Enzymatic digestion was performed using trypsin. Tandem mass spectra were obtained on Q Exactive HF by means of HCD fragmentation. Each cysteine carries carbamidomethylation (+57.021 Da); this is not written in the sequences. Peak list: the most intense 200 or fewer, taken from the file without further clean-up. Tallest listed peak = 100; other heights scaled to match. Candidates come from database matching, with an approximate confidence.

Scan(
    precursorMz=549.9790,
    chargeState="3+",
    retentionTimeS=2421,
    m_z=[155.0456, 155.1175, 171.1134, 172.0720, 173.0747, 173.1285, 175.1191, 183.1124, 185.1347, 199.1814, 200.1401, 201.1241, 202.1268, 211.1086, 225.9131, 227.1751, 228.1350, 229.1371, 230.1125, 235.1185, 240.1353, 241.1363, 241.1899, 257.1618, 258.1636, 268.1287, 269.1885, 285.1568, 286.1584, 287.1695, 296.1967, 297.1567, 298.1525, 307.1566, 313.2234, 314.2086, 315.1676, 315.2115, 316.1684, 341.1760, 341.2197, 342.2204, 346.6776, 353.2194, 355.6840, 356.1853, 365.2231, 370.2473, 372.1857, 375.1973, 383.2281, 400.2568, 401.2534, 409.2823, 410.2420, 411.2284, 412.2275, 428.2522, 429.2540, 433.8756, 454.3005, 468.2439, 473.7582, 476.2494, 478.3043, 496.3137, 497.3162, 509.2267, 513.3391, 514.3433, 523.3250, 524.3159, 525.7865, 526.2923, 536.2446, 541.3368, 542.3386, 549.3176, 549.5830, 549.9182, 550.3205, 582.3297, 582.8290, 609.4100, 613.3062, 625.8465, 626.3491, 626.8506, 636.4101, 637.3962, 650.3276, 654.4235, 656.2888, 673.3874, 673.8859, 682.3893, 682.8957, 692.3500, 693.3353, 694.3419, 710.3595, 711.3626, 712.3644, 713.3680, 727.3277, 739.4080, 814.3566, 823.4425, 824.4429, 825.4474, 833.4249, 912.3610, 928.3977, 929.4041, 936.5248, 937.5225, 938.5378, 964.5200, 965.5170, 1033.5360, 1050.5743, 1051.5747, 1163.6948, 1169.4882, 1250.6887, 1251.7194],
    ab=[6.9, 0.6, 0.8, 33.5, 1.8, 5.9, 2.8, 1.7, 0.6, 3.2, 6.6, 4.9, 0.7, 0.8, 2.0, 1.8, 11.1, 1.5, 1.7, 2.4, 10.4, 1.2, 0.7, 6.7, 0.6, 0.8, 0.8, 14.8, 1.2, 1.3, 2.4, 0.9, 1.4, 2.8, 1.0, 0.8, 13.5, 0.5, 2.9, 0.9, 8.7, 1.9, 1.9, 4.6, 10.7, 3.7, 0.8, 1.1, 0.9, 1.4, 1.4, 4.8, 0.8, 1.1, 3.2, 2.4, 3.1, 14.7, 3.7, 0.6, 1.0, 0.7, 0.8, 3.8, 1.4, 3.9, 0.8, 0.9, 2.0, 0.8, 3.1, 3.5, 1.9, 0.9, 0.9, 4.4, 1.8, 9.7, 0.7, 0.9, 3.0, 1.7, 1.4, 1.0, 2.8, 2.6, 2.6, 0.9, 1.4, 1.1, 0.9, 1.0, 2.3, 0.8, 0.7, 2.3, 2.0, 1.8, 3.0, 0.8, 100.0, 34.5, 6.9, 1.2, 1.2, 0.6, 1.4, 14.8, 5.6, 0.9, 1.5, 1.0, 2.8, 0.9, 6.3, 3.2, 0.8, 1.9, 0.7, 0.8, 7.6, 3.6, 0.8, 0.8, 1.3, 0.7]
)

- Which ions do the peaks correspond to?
  175.1191	y(1)
375.1973	y(3)
476.2494	y(4)
613.3062	y(5)
307.1566	y(5) 2+
710.3595	y(6)
355.6840	y(6) 2+
823.4425	y(7)
412.2275	y(7) 2+
936.5248	y(8)
1050.5743	y(9)
525.7865	y(9) 2+
582.3297	y(10) 2+
1250.6887	y(11)
625.8465	y(11) 2+
682.3893	y(12) 2+
172.0720	b(2)
285.1568	b(3)
230.1125	y(4)-NH3 2+
298.1525	y(5)-H2O 2+
692.3500	y(6)-H2O
693.3353	y(6)-NH3
346.6776	y(6)-H2O 2+
1033.5360	y(9)-NH3
673.3874	y(12)-H2O 2+
155.0456	b(2)-NH3
268.1287	b(3)-NH3
468.2439	b(5)-NH3
257.1618	a(3)
173.1285	int(LS-CO)
183.1124	int(LS-H2O)
199.1814	int(IL-CO)
200.1401	int(NI-CO)
201.1241	int(LS)
227.1751	int(IL)
228.1350	int(NI)
235.1185	int(PH)
296.1967	int(ILS-H2O)
297.1567	int(SLN-H2O)
314.2086	int(ILS)
315.1676	int(SLN)
341.2197	int(NIL)
428.2522	int(NILS)
454.3005	int(LNLI)
536.2446	int(PHTAE)
173.0747	b(2) isotope
202.1268	int(LS) isotope
229.1371	int(NI) isotope
258.1636	a(3) isotope
286.1584	b(3) isotope
316.1684	int(SLN) isotope
342.2204	int(NIL) isotope
356.1853	y(6) 2+ isotope
429.2540	int(NILS) isotope
526.2923	y(9) 2+ isotope
582.8290	y(10) 2+ isotope
626.3491	y(11) 2+ isotope
626.8506	y(11) 2+ 2nd isotope
673.8859	y(12)-H2O 2+ isotope
682.8957	y(12) 2+ isotope
694.3419	y(6)-NH3 isotope
711.3626	y(6) isotope
712.3644	y(6) 2nd isotope
713.3680	y(6) 3rd isotope
824.4429	y(7) isotope
825.4474	y(7) 2nd isotope
937.5225	y(8) isotope
1051.5747	y(9) isotope

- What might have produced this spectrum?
  1. GNILSLNLIPHTAER, 99%

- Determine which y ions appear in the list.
  y1, y3, y4, y5, y6, y7, y8, y9, y10, y11 and y12.

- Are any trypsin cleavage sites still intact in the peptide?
  None present.

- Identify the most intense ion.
  The annotation at m/z 710.3595 is y(6), which stands for the last 6 residues (PHTAER), charge 1+.

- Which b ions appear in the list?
  b2 and b3.